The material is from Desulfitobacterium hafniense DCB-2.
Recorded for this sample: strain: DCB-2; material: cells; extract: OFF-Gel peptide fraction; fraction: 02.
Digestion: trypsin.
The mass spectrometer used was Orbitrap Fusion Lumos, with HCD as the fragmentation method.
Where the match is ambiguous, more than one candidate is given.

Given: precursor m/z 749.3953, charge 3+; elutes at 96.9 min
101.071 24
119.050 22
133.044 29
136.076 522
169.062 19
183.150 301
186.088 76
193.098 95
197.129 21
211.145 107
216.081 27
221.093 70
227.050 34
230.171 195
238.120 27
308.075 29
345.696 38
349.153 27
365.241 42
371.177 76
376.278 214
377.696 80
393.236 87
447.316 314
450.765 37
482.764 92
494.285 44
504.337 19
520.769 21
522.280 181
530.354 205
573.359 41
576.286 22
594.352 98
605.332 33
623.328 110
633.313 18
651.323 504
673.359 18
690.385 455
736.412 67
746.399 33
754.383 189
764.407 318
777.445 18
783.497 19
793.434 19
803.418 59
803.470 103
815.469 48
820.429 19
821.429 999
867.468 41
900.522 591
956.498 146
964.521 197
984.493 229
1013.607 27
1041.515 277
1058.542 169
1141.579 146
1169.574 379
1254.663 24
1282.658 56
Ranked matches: {"(+229.16)-YEELGYGQLPIC(+57.02)M(+15.99)AK(+229.16)": "99%"}
Formula: C95[13C]8H162N20[15N]2O29S2
Calculated mass: 2245.1529 Da
Mass error: +5.0 ppm
Explained intensity: 93%
Backbone bonds with an ion: 14 of 14
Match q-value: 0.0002
Observed mass: 2245.164 Da
Residues whose order the peaks leave open: none
Annotation:
101.071  imm Q
133.044  imm C(cam)
136.076  imm Y
183.150  int. LP-CO
186.088  int. GQ
193.098  int. GY-CO
211.145  int. LP
221.093  int. GY
230.171  intact tag
308.075  int. C(+57.02)M(+15.99)
345.696  y4-CH4SO++
349.153  int. YGQ
365.241  a1
371.177  int. PIC(+57.02)
376.278  y1
377.696  y4++
393.236  b1
447.316  y2
450.765  y6-CH4SO++
482.764  y6++
494.285  a2
522.280  b2
530.354  y3-CH4SO
594.352  y3
623.328  a3
633.313  b3-H2O
651.323  b3
690.385  y4-CH4SO
736.412  a4
746.399  b4-H2O
754.383  y4
764.407  b4
793.434  a5
803.418  b5-H2O
803.470  y5-CH4SO
821.429  b5
867.468  y5
900.522  y6-CH4SO
956.498  a6
964.521  y6
984.493  b6
1013.607  y7-CH4SO
1041.515  b7
1141.579  a8
1169.574  b8
1254.663  a9
1282.658  b9